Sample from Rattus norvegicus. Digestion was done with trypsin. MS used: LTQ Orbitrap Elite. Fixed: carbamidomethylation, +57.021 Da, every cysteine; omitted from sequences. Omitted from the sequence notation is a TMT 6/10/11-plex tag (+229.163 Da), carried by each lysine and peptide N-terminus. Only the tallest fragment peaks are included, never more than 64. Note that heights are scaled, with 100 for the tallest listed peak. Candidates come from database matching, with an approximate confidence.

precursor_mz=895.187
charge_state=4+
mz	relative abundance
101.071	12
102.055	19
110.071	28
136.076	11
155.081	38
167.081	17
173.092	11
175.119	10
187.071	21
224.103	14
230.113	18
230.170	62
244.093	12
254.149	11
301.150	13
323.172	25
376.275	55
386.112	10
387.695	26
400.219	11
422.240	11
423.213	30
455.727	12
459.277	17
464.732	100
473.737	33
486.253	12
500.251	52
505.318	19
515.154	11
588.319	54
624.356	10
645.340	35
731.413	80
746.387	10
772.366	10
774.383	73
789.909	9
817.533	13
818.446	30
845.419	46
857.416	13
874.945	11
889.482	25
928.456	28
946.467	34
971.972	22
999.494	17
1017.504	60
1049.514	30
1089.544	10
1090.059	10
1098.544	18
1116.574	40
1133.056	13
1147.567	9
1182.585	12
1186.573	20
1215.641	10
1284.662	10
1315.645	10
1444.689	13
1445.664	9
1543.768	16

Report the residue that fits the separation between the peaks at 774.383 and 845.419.
The step is 71.036; alanine (A) has residue mass 71.037 and matches it.

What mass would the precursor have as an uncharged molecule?
By the relation M = (m/z − 1.00728) × 4, M is 3576.719 Da.

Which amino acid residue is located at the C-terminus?
K, lysine.

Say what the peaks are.
376.275  y1 +K
505.318  y2 +E
731.413  y4 +PE
818.446  y5 +S
889.482  y6 +A
1049.514  y7 +C
1186.573  y8 +H
772.366  y11^2 +VEE
857.416  y13^2 +AV
971.972  y15^2 +TQ
1098.544  y18^2 +PGV
459.277  b3 +ASA
588.319  b4 +E
645.340  b5 +G
774.383  b6 +E
845.419  b7 +A
946.467  b8 +T
1017.504  b9 +A
1116.574  b10 +V
1215.641  b11 +V
1089.544  y18-18^2
1133.056  y19-98^2
1182.585  y20-98^2
928.456  b8-18
999.494  b9-18
1284.662  b12-98
746.387  a6
155.081  internal PG
173.092  internal AT
187.071  internal EG
230.113  internal TQ
254.149  internal PGV
301.150  internal TQA
400.219  internal VTQA
101.071  Imm-Q
102.055  Imm-E
110.071  Imm-H
230.170  cleaved tag

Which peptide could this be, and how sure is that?
ASAEGEATAVVS[+79.9663]PGVTQAVVEEHCASPEEK (99%)

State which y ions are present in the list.
y1, y2, y4, y5, y6, y7, y8, y11, y13, y15 and y18.

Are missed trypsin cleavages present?
Zero.